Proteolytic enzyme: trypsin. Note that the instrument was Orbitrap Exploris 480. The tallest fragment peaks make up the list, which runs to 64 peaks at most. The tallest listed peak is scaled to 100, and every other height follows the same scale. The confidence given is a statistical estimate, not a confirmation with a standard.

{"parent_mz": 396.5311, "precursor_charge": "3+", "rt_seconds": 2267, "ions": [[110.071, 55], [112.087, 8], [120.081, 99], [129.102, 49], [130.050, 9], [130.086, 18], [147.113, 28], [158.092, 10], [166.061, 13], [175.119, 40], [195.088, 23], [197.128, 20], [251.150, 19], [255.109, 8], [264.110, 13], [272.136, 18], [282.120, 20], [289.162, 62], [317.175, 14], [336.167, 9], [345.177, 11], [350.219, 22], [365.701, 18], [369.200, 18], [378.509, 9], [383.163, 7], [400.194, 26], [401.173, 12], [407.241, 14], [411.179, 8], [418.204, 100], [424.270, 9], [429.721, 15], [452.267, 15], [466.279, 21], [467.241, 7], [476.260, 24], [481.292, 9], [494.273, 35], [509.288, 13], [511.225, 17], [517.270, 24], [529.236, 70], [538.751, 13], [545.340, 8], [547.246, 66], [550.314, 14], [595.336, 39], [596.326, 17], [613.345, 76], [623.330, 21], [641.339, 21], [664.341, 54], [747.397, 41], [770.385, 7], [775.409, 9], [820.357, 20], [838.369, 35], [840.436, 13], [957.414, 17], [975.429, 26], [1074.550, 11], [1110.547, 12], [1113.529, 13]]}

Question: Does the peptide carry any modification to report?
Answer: Negative.

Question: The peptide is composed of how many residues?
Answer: It has 10 residues.

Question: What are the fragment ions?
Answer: 175.119 (y1), 289.162 (y2), 418.204 (y3), 547.246 (y4), 838.369 (y7), 975.429 (y8), 350.219 (b3), 407.241 (b4), 494.273 (b5), 641.339 (b6), 770.385 (b7), 158.092 (y1-NH3), 272.136 (y2-NH3), 400.194 (y3-H2O), 401.173 (y3-NH3), 529.236 (y4-H2O), 820.357 (y7-H2O), 411.179 (y7-NH3 2+), 957.414 (y8-H2O), 476.260 (b5-H2O), 623.330 (b6-H2O), 466.279 (a5), 613.345 (a6), 195.088 (internal-HG), 251.150 (internal-IH), 264.110 (internal-HGS-H2O), 282.120 (internal-HGS), 110.071 (imm(H)), 112.087 (imm(R-NH3)), 120.081 (imm(F))

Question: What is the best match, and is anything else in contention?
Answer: VIHGSFEENR
Confidence in the match: confident, 99%
Not ruled out: -

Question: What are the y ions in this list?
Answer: y1, y2, y3, y4, y7 and y8.